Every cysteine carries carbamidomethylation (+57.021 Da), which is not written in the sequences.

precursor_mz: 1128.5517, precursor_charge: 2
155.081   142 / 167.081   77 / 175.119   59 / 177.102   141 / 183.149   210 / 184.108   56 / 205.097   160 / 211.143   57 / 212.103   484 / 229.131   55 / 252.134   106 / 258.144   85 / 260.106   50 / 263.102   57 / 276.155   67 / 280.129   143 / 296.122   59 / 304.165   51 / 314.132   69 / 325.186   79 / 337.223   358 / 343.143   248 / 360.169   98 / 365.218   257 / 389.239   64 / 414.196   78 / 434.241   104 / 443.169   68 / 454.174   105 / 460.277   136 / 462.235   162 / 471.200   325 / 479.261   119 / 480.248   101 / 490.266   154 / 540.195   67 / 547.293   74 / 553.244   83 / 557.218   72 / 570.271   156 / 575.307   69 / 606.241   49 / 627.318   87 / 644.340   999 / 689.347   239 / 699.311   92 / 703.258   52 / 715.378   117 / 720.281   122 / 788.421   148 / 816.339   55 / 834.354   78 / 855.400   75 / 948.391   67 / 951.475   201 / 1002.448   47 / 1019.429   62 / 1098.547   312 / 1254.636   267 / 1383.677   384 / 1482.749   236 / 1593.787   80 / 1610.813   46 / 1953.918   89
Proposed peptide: GFVPNMQVEGVFYVNDALEK - 99%
Formula: C103H154N24O31S; Theoretical neutral mass: 2255.0933 Da; Share of listed intensity explained: 40%; Bond coverage: 14 of 19; Protein's organism: Rattus norvegicus; Observed mass: 2255.089 Da; Order taken from the database: G1-F2, P4-M6, G10-V11, E19-K20
Fragment assignments: 276.16 = y2+, 389.24 = y3+, 460.28 = y4+, 575.31 = y5+, 689.35 = y6+, 788.42 = y7+, 951.48 = y8+, 1098.55 = y9+, 1254.64 = y11+, 1383.68 = y12+, 1482.75 = y13+, 1610.81 = y14+, 205.10 = b2+, 304.17 = b3+, 258.14 = y2-H2O+, 1593.79 = y14-NH3+, 177.10 = a2+, 343.14 = PNM internal, 414.20 = QVEG internal, 471.20 = PNMQ internal, 570.27 = PNMQV internal, 699.31 = PNMQVE internal

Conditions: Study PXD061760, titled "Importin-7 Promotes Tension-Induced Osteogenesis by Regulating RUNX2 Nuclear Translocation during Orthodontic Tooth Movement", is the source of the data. Sample species: Rattus norvegicus. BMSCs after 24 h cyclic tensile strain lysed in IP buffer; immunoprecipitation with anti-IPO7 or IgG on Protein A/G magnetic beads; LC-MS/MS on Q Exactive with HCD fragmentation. Experimental condition: material: bone marrow mesenchymal stem cells (lysate); pull-down: IgG control; extract: immunoprecipitate. Protease: trypsin. Run on Q Exactive. Fragments with a clear isotope pattern were recalculated as singly charged ions.